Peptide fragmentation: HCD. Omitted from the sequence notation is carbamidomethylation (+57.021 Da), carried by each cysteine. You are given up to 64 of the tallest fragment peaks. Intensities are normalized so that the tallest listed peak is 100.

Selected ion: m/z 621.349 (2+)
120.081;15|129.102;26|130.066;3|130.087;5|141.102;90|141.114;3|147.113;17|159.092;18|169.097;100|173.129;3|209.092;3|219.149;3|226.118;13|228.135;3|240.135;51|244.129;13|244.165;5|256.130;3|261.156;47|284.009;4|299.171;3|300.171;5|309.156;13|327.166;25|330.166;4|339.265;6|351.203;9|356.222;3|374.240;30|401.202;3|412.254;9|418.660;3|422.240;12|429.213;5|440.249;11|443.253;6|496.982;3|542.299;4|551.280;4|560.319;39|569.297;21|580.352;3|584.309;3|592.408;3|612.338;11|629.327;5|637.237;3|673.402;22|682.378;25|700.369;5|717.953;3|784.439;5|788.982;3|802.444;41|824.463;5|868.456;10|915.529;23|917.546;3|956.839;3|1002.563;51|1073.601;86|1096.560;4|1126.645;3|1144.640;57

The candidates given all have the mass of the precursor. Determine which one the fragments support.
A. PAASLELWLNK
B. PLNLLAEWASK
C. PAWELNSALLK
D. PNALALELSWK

Option A.

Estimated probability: 99%
Interpreted peaks:
147.113	y1 +K
261.156	y2 +N
374.240	y3 +L
560.319	y4 +W
673.402	y5 +L
802.444	y6 +E
915.529	y7 +L
1002.563	y8 +S
1073.601	y9 +A
1144.640	y10 +A
169.097	b2 +PA
240.135	b3 +A
327.166	b4 +S
440.249	b5 +L
569.297	b6 +E
682.378	b7 +L
868.456	b8 +W
129.102	y1-H2O
130.087	y1-NH3
244.129	y2-NH3
784.439	y6-H2O
309.156	b4-H2O
422.240	b5-H2O
551.280	b6-H2O
141.102	a2
299.171	a4
412.254	a5
612.338	prec-H2O 2+
228.135	int(LN)
300.171	int(LW)
330.166	int(SLE)
401.202	int(ASLE)
429.213	int(ELW)
443.253	int(SLEL)
542.299	int(LELW)
159.092	imm. W